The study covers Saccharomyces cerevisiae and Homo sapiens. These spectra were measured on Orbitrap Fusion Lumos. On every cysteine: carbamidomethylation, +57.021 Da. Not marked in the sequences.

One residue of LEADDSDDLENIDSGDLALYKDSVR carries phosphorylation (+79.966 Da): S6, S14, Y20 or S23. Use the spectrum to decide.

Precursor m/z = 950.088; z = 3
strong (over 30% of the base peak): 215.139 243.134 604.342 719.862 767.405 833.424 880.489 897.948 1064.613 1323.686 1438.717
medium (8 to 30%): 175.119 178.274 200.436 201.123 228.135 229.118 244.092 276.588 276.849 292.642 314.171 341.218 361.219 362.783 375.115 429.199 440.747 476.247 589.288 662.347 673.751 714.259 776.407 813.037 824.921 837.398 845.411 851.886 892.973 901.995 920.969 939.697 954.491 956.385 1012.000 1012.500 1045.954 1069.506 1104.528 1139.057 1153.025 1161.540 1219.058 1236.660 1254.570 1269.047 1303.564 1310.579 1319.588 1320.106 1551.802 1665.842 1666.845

The peptide is LEADDS[Phospho]DDLENIDSGDLALYKDSVR; the site is S6. Judged by y13++ at 719.862, y15++ at 833.424 and y13 at 1438.717, the fit is to S6 and not to S14. The modification must be on S6, not on Y20, to fit y6 at 767.405, y7 at 880.489 and y13 at 1438.717. Looking at y15++ at 833.424, y7 at 880.489 and y13 at 1438.717, the match is with S6, not with S23.

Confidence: near certain
Fragment annotation: y1 +R = 175.119, y3 +SV = 361.219, y4 +D = 476.247, y5 +K = 604.342, y6 +Y = 767.405, y7 +L = 880.489, y7++ = 440.747, y9 +LA = 1064.613, y11 +GD = 1236.660, y12 +S = 1323.686, y12++ = 662.347, y13 +D = 1438.717, y13++ = 719.862, y14 +I = 1551.802, y14++ = 776.407, y15 +N = 1665.842, y15++ = 833.424, y16++ +E = 897.948, y17++ +L = 954.491, y18++ +D = 1012.000, y19++ +D = 1069.506, y20++ +S[Phospho] = 1153.025, y23++ +ADD = 1303.564, b2 +LE = 243.134, b3 +A = 314.171, b4 +D = 429.199, y15-NH3++ = 824.921, y21-H3PO4++ = 1161.540, y22-H3PO4++ = 1219.058, y23-H3PO4++ = 1254.570, b9-H3PO4 = 956.385, a2 = 215.139, internal-DL-CO = 201.123, internal-NI = 228.135, internal-DL = 229.118, internal-EN = 244.092, internal-DSGD = 375.115, y18++ 13C = 1012.500, y15 13C = 1666.845